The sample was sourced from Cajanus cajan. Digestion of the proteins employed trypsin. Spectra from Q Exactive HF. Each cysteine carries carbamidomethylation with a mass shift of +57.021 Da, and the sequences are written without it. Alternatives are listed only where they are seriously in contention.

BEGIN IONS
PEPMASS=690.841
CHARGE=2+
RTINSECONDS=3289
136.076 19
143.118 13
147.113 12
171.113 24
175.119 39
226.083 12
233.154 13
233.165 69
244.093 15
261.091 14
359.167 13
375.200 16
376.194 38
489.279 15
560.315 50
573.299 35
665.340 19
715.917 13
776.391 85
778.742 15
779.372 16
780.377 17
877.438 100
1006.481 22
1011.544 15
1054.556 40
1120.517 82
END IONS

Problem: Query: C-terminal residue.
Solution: Arginine, i.e. R.

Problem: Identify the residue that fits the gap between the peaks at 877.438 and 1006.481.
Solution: Spacing 129.043 -> glutamate (E), residue mass 129.043.

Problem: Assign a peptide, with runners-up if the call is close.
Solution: LFNETSEALGGSR, 99%

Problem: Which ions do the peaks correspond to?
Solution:
* 175.119 = y1
* 376.194 = y4
* 489.279 = y5
* 560.315 = y6
* 776.391 = y8
* 877.438 = y9
* 1006.481 = y10
* 1120.517 = y11
* 375.200 = b3
* 359.167 = y4-NH3
* 233.165 = a2
* 143.118 = LG-CO internal
* 171.113 = LG internal
* 226.083 = NE-H2O internal
* 244.093 = NE internal

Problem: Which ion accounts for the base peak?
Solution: The peak at m/z 877.438 comes from y9, that is, the last 9 residues (TSEALGGSR), charge 1+.

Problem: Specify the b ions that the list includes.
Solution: b3.